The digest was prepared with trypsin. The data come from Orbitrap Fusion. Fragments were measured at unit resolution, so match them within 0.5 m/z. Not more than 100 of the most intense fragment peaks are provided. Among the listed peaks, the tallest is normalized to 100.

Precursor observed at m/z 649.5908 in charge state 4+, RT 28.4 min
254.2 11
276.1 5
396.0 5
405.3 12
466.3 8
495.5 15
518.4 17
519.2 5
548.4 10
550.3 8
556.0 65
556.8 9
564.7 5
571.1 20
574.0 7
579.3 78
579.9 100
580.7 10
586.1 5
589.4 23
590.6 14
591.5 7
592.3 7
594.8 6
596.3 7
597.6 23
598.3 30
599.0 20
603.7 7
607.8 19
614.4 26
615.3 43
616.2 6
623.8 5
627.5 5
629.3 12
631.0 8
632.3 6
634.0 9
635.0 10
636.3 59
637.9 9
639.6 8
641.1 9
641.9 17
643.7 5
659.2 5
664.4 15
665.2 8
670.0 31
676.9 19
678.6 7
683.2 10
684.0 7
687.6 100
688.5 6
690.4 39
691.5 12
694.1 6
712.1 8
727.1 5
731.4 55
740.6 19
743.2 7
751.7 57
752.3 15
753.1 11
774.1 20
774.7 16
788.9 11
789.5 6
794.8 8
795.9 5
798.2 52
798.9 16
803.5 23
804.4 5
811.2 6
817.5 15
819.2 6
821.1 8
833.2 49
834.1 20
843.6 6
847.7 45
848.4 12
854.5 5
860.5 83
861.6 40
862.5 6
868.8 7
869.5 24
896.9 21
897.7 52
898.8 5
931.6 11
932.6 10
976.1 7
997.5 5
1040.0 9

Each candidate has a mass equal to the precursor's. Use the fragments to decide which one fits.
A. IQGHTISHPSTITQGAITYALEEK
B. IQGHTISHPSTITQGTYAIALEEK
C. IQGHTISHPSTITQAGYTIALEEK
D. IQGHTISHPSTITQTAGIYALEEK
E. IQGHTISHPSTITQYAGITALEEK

IQGHTISHPSTITQYAGITALEEK, labeled E. Match counts for b and y ions: 17 for A, 17 for B, 18 for C, 16 for D and 24 for E.

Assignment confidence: 99%
Peak assignments:
m/z 276.1: y2
m/z 405.3: y3
m/z 518.4: y4
m/z 589.4: y5
m/z 690.4: y6
m/z 803.5: y7
m/z 860.5: y8
m/z 931.6: y9
m/z 687.6: b13++
m/z 751.7: b14++
m/z 833.2: b15++
m/z 556.0: b15+++
m/z 896.9: b17++
m/z 636.3: b18+++
m/z 670.0: b19+++
m/z 731.4: b21+++
m/z 519.2: y4 iso1
m/z 691.5: y6 iso1
m/z 804.4: y7 iso1